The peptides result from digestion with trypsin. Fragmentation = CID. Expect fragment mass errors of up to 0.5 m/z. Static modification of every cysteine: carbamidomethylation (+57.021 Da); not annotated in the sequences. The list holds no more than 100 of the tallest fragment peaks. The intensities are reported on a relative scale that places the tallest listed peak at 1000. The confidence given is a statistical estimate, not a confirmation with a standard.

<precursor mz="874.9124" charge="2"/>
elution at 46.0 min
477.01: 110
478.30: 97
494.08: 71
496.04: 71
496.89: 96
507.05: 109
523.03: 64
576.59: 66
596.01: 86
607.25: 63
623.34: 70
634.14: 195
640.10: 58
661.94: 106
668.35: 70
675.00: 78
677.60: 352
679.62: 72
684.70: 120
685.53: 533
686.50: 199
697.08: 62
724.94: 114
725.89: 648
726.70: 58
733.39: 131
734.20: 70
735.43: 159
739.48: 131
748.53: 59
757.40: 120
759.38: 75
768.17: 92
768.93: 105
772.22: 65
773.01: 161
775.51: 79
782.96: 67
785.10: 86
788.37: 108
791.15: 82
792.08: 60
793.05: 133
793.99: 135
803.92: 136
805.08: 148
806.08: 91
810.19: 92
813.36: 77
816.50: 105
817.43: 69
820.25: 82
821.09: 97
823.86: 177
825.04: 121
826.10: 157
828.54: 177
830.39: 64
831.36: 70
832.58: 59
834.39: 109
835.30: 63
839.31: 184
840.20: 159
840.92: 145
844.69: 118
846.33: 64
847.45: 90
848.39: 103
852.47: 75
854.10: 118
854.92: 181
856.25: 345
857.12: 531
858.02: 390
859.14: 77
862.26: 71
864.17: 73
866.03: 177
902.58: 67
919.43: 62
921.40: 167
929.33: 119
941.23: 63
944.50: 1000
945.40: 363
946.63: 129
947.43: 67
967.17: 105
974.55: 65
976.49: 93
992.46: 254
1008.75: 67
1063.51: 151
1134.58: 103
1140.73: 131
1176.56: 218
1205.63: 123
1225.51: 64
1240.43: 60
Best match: VEDTVAAAATSVDDAEGK (90%)
Mods: none | Calculated mass: 1747.8112 Da | Mass error: -0.5 ppm | Intensity explained: 16% | Backbone bonds with an ion: 8 of 17 | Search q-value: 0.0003 | Stretches of unproven order: V1-V5, D13-K18
Ions assigned: y10++ = 496.89 | y6 = 634.14 | b7-H2O = 668.35 | y7 = 733.39 | y7 M+1 = 734.20 | b8-H2O = 739.48 | b8 = 757.40 | y8 = 820.25 | b9 = 828.54 | precursor-H2O++ = 866.03 | y9 = 921.40 | b10 = 929.33 | y10-H2O = 974.55 | y10 = 992.46 | y11 = 1063.51 | y12 = 1134.58 | y13 = 1205.63